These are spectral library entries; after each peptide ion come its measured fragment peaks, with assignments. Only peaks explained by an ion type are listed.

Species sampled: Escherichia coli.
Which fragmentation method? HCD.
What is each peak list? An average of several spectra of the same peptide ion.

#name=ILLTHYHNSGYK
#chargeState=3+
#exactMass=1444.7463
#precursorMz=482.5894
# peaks
110.072 [617] = Imm-H
129.103 [372] = y1-H2O+
130.087 [198] = y1-NH3+
136.077 [189] = Imm-Y
147.114 [282] = y1+
199.182 [999] = a2+
227.177 [351] = b2+
239.115 [156] = int. TH
352.200 [135] = int. LTH
454.232 [98] = y4+
503.233 [572] = y8++
553.758 [436] = y9++
568.275 [161] = y5+
601.292 [135] = y10-H2O++
610.300 [591] = y10++
666.842 [419] = y11++
705.336 [320] = y6+
868.398 [458] = y7+
1005.461 [159] = y8+
END
Estimated probability: 0.99

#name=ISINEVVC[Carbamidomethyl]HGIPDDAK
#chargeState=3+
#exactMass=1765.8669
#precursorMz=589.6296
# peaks
129.102 [357] = y1-H2O+
130.086 [240] = y1-NH3+
147.113 [431] = y1+
173.128 [775] = a2+
201.123 [574] = b2+
218.150 [643] = y2+
333.176 [201] = y3+
343.161 [241] = int. NEV
545.256 [999] = y5+
715.364 [249] = y7+
727.341 [281] = y13++
827.399 [319] = y15++
852.419 [213] = y8+
1012.451 [241] = y9+
1111.521 [256] = y10+
END
Estimated probability: 0.99

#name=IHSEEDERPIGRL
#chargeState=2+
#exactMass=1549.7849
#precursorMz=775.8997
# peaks
110.072 [172] = Imm-H
223.156 [77] = a2+
251.150 [314] = b2+
338.183 [47] = b3+
420.756 [144] = y7++
555.362 [163] = y5+
596.268 [47] = b5+
650.829 [59] = y11++
693.287 [43] = b6-H2O+
710.348 [108] = b12++
710.849 [155] = y12-NH3++
711.469 [56] = y6+
719.359 [999] = y12++
766.897 [91] = precursor-H2O++
767.393 [179] = precursor-NH3++
823.480 [60] = y7-NH3+
840.340 [58] = b7+
840.507 [192] = y7+
996.443 [67] = b8+
1196.601 [39] = y10-NH3+
1283.625 [168] = y11-NH3+
1300.646 [38] = y11+
END
Estimated probability: 0.99